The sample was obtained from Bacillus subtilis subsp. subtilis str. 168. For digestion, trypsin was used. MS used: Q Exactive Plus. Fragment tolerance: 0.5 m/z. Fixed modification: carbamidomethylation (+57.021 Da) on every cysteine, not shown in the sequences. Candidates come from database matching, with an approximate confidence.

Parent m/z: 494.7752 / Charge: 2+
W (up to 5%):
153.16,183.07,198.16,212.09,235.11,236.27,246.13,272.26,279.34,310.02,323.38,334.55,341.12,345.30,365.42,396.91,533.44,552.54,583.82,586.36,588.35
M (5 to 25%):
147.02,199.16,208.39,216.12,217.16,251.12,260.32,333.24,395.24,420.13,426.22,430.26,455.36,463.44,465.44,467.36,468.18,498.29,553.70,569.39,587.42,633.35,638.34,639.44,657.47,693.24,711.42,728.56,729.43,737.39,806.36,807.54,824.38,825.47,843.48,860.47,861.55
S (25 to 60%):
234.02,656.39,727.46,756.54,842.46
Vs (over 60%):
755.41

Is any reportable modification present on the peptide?
Yes, report an acetaldehyde adduct on the N-terminus.

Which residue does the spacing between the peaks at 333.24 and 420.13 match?
Between the peaks lies a gap of 86.89, matching serine (S), for which the residue mass is 87.03.

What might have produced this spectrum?
(+26.02)-RLSDASVSK
How sure: high

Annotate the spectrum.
{"b7": 755.41, "b8": 842.46, "b6": 656.39, "y2": 234.02, "b7 iso1": 756.54, "y2-H2O": 216.12, "b6-H2O": 638.34, "b8-H2O": 824.38, "b8 iso1": 843.48, "y7": 693.24, "y8": 806.36, "b5": 569.39, "b7-H2O": 737.39, "b4": 498.29, "b6 iso1": 657.47, "b6-H2O iso1": 639.44, "y1": 147.02, "y3": 333.24, "y8 iso1": 807.54, "y4": 420.13, "b1": 183.07, "b2-NH3": 279.34}

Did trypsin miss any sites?
Uncut after R1; total 1.

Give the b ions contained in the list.
b1, b4, b5, b6, b7 and b8.

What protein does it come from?
Small ribosomal subunit protein uS3 (rpsC, P21465), residues 45 to 53.